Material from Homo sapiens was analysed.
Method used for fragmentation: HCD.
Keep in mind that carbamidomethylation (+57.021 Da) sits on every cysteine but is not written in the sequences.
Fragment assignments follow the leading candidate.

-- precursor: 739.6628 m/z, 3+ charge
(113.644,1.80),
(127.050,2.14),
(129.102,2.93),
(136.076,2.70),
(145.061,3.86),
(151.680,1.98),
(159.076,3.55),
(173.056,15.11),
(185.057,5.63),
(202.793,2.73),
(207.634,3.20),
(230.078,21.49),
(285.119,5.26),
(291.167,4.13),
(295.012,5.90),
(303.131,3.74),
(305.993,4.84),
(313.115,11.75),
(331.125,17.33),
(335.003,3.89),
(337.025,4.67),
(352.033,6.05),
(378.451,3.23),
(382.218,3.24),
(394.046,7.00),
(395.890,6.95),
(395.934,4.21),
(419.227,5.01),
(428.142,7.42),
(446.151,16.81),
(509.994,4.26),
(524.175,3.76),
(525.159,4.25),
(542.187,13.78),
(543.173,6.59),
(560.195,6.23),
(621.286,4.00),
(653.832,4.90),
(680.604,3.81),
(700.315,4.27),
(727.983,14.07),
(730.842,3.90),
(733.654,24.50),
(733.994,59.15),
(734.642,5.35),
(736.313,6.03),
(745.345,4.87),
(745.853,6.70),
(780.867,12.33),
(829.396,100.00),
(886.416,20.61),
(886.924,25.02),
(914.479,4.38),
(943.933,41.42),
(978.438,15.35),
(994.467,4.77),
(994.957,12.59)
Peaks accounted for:
829.396 → y15++
733.994 → parent-NH3+++
943.933 → y17++
886.924 → y16++ 13C
733.654 → parent-H2O+++
230.078 → b3+
886.416 → y16++
331.125 → b4+
446.151 → b5+
978.438 → y9+
173.056 → b2+
542.187 → b6-H2O+
780.867 → y14++
313.115 → b4-H2O+
428.142 → b5-H2O+
745.853 → y13++ 13C
543.173 → b6-NH3+
560.195 → b6+
736.313 → y7+
419.227 → y4+
745.345 → y13++
994.467 → y18++
291.167 → y3+
621.286 → y6+
145.061 → a2+
303.131 → a4+
159.076 → internal-GT
129.102 → y1-H2O+
Rank 1: DGGTDNPAFNHIELN[+0.9840]SDQSGK (prob. 0.99)
PTMs: deamidation on N15
Formula: C91H137N27O38
Theoretical neutral mass: 2215.9618 Da
Precursor mass error: +2.2 ppm
Explained intensity: 77%
Cleavages seen: 12 of 20
Protein: Sodium-coupled monocarboxylate transporter 1 (SLC5A8, Q8N695)
Protein positions: 584-604
Taxon: Homo sapiens
Observed mass: 2215.967 Da
Residues whose order the peaks leave open: D1-G2, F9-I12, E13-L14, S16-D17, S19-K21